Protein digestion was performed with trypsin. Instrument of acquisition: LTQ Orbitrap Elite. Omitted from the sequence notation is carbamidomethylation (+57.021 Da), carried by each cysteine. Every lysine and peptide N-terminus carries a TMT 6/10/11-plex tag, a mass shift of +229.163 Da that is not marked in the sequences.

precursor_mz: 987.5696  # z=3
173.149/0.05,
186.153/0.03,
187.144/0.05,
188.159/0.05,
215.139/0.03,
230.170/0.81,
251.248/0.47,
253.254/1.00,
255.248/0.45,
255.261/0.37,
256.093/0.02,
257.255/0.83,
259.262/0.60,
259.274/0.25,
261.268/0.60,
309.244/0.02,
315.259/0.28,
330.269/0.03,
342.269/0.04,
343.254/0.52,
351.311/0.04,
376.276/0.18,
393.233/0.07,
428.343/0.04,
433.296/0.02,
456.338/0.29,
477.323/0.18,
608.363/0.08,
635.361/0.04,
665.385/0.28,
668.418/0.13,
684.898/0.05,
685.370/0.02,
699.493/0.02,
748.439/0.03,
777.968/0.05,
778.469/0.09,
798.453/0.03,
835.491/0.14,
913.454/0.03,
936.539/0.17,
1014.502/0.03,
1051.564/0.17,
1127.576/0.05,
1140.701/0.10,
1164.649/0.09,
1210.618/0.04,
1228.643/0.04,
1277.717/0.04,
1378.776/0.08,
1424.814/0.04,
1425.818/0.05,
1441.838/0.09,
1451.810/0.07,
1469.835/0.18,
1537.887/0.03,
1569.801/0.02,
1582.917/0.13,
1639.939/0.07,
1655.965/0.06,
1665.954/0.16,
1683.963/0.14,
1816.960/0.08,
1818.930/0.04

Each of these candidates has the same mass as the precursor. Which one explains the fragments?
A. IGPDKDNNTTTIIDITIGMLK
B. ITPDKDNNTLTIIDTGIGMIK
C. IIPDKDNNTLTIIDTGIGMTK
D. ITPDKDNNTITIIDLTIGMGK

C - IIPDKDNNTLTIIDTGIGMTK.

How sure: firm
Interpreted peaks:
cleaved tag	230.170
a1	315.259
b1	343.254
y1	376.276
a2	428.343
b2	456.338
y2	477.323
y3	608.363
y4	665.385
b4	668.418
b8^2+	684.898
internal PDKD	685.370
y5	778.469
y6	835.491
internal PDKDNN	913.454
y7	936.539
y8	1051.564
b6	1140.701
y9	1164.649
y11	1378.776
a9	1441.838
b9	1469.835
b10	1582.917
a11	1655.965
b11-H2O	1665.954
b11	1683.963